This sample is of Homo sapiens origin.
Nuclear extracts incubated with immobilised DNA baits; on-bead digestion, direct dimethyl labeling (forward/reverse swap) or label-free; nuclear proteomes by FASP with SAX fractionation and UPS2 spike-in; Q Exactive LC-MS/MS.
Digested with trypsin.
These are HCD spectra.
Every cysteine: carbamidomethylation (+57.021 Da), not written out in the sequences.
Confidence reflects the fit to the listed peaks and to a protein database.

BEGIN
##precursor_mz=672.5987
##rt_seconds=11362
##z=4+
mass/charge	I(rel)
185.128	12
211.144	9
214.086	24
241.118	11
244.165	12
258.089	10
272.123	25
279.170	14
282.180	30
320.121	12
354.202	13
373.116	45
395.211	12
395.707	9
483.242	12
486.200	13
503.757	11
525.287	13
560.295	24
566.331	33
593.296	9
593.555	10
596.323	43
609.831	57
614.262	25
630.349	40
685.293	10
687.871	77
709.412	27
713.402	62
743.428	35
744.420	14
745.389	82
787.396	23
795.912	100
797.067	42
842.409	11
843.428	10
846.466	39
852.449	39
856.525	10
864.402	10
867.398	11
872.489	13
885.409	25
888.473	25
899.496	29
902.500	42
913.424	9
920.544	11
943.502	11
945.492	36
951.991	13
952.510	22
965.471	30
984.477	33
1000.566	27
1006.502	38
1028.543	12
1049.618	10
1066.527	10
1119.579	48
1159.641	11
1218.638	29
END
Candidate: VSLPCDLGAALTDGVVLCHLANHVR
P(correct): 0.99
Chemical formula: C115H191N35O35S2
Mass error: -1.0 ppm
Share of listed intensity explained: 55%
Protein: DISP complex protein LRCH3 (LRCH3, Q96II8)
Location: 672-696
Taxon: Homo sapiens
Residues the ladder does not order: V1-L7, G14-V15, N22-R25
Fragment ions: int AL at 185.128, int LP at 211.144, int PC at 258.089, int DGV at 272.123, b3-18 at 282.180, int PCD at 373.116, int LPCD at 486.200, y8^2 at 503.757, y4 at 525.287, y9^2 at 560.295, y5 at 596.323, y10^2 at 609.831, int PCDLGA at 614.262, y12^2 at 687.871, y6 at 709.412, y13^2 at 745.389, y14-17^2 at 787.396, y14^2 at 795.912, b8 at 842.409, y7 at 846.466, y15^2 at 852.449, y18-17^2 at 943.502, y18^2 at 951.991, b10 at 984.477, y8 at 1006.502, y9 at 1119.579, y10 at 1218.638